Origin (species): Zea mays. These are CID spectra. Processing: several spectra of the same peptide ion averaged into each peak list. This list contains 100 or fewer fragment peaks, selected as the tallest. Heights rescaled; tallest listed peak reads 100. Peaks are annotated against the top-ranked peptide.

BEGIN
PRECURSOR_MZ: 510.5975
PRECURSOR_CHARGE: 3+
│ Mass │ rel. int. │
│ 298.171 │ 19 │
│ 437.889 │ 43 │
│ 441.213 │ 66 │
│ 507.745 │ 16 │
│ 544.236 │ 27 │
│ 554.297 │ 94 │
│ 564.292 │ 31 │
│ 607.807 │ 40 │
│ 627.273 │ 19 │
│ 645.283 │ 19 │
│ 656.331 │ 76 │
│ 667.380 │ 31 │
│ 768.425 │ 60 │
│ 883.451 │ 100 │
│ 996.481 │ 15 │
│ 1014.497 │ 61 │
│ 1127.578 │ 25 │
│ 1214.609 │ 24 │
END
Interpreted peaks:
- 441.213: y(3)
- 554.297: y(4)
- 667.380: y(5)
- 768.425: y(6)
- 883.451: y(7)
- 1014.497: y(8)
- 507.745: y(8)++
- 1127.578: y(9)
- 564.292: y(9)++
- 1214.609: y(10)
- 607.807: y(10)++
- 656.331: y(11)++
- 437.889: y(11)+++
- 996.481: y(8)-H2O
- 298.171: internal-PSL
- 544.236: internal-PSLMD
- 645.283: internal-PSLMDT
Peptide matches:
#1 AFPSLMDTLLHER (secure, 99%)
Chemical formula: C68H108N18O20S | Calculated monoisotopic mass: 1528.7708 Da | Intensity explained: 98% | Stretches of unproven order: A1-F2, H11-R13